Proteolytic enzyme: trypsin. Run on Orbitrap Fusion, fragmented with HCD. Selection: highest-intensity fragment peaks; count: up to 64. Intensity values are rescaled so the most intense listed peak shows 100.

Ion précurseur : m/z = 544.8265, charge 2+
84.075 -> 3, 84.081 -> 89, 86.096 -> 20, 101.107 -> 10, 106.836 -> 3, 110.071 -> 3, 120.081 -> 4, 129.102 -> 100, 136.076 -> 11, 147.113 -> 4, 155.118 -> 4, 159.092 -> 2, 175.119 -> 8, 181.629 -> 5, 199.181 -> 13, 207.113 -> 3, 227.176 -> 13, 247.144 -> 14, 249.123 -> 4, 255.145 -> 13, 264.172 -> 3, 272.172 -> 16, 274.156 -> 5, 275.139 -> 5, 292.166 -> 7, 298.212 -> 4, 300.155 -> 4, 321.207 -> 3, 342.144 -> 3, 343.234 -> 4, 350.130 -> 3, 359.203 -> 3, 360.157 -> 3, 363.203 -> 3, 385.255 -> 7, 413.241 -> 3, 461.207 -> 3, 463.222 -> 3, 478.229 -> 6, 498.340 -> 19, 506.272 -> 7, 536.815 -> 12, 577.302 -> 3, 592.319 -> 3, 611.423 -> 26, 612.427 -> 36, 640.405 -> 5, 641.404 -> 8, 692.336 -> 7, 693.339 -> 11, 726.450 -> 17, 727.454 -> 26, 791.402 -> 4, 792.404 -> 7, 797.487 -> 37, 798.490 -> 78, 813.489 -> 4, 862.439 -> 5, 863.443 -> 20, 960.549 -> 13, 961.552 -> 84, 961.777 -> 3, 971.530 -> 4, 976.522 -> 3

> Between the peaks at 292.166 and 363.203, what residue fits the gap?
Spacing 71.037 -> alanine (A), residue mass 71.037.

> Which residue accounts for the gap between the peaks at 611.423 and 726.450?
Delta = 115.027; match: aspartate (D) (residue mass 115.027).

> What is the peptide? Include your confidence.
* KYADIIIPR, very strong, 99%

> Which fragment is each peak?
84.081 immonium K-NH3; 86.096 immonium L/I; 101.107 a1; 136.076 immonium Y; 175.119 y1; 255.145 y2-NH3; 264.172 a2; 272.172 y2; 274.156 b2-H2O; 275.139 b2-NH3; 292.166 b2; 300.155 internal ADI; 363.203 b3; 385.255 y3; 413.241 internal ADII; 461.207 b4-NH3; 463.222 internal YADI; 478.229 b4; 498.340 y4; 611.423 y5; 726.450 y6; 797.487 y7; 960.549 y8

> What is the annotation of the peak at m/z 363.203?
Ion: b3. m/z: 363.203. Corresponds to the first 3 residues (KYA), charge 1+.

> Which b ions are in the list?
b2, b3 and b4.